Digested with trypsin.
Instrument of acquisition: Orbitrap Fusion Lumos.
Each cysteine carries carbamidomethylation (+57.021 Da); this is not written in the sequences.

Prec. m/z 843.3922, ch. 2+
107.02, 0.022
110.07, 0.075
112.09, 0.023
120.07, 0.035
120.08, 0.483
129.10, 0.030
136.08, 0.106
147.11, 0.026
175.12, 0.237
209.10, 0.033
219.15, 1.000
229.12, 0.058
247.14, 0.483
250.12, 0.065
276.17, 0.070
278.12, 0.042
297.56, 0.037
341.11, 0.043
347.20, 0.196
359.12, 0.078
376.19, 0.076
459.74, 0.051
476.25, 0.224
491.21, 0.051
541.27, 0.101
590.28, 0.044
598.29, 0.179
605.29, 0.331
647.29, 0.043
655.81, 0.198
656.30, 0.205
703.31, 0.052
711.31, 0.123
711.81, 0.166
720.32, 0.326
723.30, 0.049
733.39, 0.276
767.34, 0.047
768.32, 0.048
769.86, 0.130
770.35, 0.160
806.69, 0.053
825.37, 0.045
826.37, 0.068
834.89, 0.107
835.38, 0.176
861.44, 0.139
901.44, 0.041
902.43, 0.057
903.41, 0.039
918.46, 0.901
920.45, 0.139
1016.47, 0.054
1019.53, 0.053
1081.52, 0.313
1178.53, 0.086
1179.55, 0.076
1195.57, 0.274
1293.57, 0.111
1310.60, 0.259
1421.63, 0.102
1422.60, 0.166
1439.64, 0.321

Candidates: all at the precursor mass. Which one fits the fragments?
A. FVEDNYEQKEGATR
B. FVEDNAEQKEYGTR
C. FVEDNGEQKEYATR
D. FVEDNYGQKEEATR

Which one? D, FVEDNYGQKEEATR. b and y ions matched: 18 for A, 14 for B, 15 for C and 22 for D.

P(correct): 99%
Identified fragments:
| m/z | ion |
|---|---|
| 112.09 | imm R-NH3 |
| 120.08 | imm F |
| 136.08 | imm Y |
| 175.12 | y1 |
| 219.15 | a2 |
| 229.12 | int. VE |
| 247.14 | b2 |
| 250.12 | int. NY-CO |
| 276.17 | y2 |
| 278.12 | int. NY |
| 347.20 | y3 |
| 359.12 | int. EDN |
| 376.19 | b3 |
| 459.74 | y8^2 |
| 476.25 | y4 |
| 491.21 | b4 |
| 541.27 | y9^2 |
| 598.29 | y10^2 |
| 605.29 | y5 |
| 647.29 | y11-NH3^2 |
| 655.81 | y11^2 |
| 711.31 | y12-H2O^2 |
| 711.81 | y12-NH3^2 |
| 720.32 | y12^2 |
| 733.39 | y6 |
| 768.32 | b6 |
| 769.86 | y13^2 |
| 770.35 | y13^2+i |
| 834.89 | parent-NH3^2 |
| 835.38 | parent-NH3^2+i |
| 861.44 | y7 |
| 901.44 | y8-NH3 |
| 918.46 | y8 |
| 1081.52 | y9 |
| 1178.53 | y10-NH3 |
| 1195.57 | y10 |
| 1293.57 | y11-NH3 |
| 1310.60 | y11 |
| 1421.63 | y12-H2O |
| 1422.60 | y12-NH3 |
| 1439.64 | y12 |